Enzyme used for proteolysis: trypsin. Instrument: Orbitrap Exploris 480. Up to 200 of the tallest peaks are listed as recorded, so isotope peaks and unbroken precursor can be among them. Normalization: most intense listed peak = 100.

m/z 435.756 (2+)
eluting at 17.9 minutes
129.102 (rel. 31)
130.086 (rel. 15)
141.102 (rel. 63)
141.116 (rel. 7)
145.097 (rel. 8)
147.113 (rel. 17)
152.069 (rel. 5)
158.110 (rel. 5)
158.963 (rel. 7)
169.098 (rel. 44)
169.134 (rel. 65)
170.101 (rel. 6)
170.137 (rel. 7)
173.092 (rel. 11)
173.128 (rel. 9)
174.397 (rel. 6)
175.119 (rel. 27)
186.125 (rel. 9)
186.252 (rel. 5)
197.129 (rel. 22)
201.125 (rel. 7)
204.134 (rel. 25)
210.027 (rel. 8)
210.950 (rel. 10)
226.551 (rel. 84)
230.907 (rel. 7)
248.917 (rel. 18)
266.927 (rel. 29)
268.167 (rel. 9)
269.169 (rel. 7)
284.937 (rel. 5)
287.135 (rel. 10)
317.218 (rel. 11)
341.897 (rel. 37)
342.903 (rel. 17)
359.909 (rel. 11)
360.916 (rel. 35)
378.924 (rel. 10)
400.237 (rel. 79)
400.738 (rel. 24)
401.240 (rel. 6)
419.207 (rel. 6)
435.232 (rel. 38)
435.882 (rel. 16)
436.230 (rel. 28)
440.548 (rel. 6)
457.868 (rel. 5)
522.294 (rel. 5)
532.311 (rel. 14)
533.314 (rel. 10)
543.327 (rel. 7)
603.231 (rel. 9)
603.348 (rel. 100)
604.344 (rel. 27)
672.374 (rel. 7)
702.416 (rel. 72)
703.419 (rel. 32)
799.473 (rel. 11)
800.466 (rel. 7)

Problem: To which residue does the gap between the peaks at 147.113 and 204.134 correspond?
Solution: With a residue mass of 57.021, glycine (G) matches the gap of 57.021.

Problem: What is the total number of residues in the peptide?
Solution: Length: 9 residues.

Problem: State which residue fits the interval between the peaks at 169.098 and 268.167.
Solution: Between the peaks lies a gap of 99.069, matching valine (V), for which the residue mass is 99.068.

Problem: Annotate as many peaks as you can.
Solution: 147.113: y1 +K, 204.134: y2 +G, 317.218: y3 +L, 532.311: y5 +NT, 603.348: y6 +A, 702.416: y7 +V, 799.473: y8 +P, 400.237: y8²⁺, 169.098: b2 +AP, 268.167: b3 +V, 129.102: y1-H2O, 130.086: y1-NH3, 186.125: y2-H2O, 201.125: y4-NH3²⁺, 141.102: a2, 169.134: int. PV-CO, 197.129: int. PV, 287.135: int. ANT, 170.101: b2 iso1, 170.137: int. PV-CO iso1, 400.738: y8²⁺ iso1, 401.240: y8²⁺ iso2, 533.314: y5 iso1, 703.419: y7 iso1

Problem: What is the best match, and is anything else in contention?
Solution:
  APVANTLGK, secure, 99%